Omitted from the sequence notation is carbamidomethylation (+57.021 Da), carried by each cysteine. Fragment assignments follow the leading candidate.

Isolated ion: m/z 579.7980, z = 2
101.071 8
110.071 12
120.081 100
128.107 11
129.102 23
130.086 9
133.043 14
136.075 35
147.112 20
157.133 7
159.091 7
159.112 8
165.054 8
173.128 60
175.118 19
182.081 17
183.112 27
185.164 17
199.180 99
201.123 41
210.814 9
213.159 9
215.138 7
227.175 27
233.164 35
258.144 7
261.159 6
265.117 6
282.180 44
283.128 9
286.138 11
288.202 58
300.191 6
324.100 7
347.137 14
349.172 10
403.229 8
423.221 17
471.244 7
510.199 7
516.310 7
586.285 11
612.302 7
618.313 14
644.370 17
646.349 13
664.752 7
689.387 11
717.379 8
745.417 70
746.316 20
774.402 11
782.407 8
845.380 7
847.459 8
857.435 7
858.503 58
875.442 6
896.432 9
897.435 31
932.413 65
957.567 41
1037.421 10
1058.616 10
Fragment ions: F immonium 120.081; y1-H2O+ 129.102; y1-NH3+ 130.086; C(cam) immonium 133.043; Y immonium 136.075; y1+ 147.112; a2+ 199.180; b2+ 227.175; y2-H2O+ 258.144; internal-SVC 347.137; y3+ 423.221; internal-SVCY 510.199; y4+ 586.285; y5+ 746.316; y6+ 845.380; y7+ 932.413
Proposed peptides:
1. LISVCYFEK [almost certain, 99%]
Modifications: only the fixed ones
Intensity explained: 36%
Bonds covered: 6 of 8
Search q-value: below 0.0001
Protein match: Actin-related protein 2/3 complex subunit (LOC116291185, A0A6P8HNC4)
Position in protein: 122-130
Measured neutral mass: 1157.581 Da
Order taken from the database: F7-E8
Further peaks fit a co-eluting peptide: VTVITQIDLR, 2+, precursor 579.35. Ions: y1+ 175.118; b2+ 201.123; y2+ 288.202; b3+ 300.191; y3+ 403.229; y4+ 516.310; y5+ 644.370; y6+ 745.417; y7+ 858.503; y8+ 957.567; y9+ 1058.616

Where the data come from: Taxonomy: Actinia fragacea. Recorded for this sample: material: nematocysts; extract: SDT buffer protein extract, trypsin digest. Proteins were digested with trypsin. The experiment used Q Exactive HF as its mass spectrometer.